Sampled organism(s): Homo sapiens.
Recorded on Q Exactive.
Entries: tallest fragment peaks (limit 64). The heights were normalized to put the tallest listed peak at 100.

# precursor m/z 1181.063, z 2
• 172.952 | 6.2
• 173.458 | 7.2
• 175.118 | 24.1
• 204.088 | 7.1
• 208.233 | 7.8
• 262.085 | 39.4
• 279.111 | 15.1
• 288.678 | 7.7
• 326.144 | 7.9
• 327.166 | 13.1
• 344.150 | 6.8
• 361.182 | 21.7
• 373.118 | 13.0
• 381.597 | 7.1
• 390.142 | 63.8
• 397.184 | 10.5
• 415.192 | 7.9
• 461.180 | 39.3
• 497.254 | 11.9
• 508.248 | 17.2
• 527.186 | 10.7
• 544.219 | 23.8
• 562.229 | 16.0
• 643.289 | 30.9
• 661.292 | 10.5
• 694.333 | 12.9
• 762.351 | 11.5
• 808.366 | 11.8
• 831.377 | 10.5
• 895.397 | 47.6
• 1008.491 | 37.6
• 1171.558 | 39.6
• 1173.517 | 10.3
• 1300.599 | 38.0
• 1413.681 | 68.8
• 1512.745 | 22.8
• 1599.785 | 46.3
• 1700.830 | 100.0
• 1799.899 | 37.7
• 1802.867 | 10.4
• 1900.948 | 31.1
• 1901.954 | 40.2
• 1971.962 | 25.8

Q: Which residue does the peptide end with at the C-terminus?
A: R, that is, arginine.

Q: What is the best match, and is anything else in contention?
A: M[Oxidation]NQATVTSVLEYLSNWFGER
Confidence: near certain, 99%

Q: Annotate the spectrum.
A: y14 at 1700.830, y11 at 1413.681, b3 at 390.142, y7 at 895.397, y13 at 1599.785, y16 13C at 1901.954, y9 at 1171.558, b2 at 262.085, b4 at 461.180, y10 at 1300.599, y15 at 1799.899, y8 at 1008.491, y16 at 1900.948, b6-H2O at 643.289, y17 at 1971.962, y1 at 175.118, b5-H2O at 544.219, y12 at 1512.745, y3 at 361.182, y4 at 508.248, b5 at 562.229, b3-NH3 at 373.118, y5 at 694.333, y6 at 808.366, b7 at 762.351, b4-CH4SO at 397.184, b8-H2O at 831.377, b6 at 661.292, b3-CH4SO at 326.144, internal NQAT at 415.192, y3-NH3 at 344.150

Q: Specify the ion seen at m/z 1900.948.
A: m/z 1900.948 is assigned as y16, that is, the last 16 residues (TVTSVLEYLSNWFGER), charge 1+.

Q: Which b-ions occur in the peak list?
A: b2, b3, b4, b5, b6 and b7.

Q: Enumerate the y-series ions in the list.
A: y1, y3, y4, y5, y6, y7, y8, y9, y10, y11, y12, y13, y14, y15, y16 and y17.

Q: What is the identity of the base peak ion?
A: The peak at m/z 1700.830 is y14: the last 14 residues (TSVLEYLSNWFGER), charge 1+.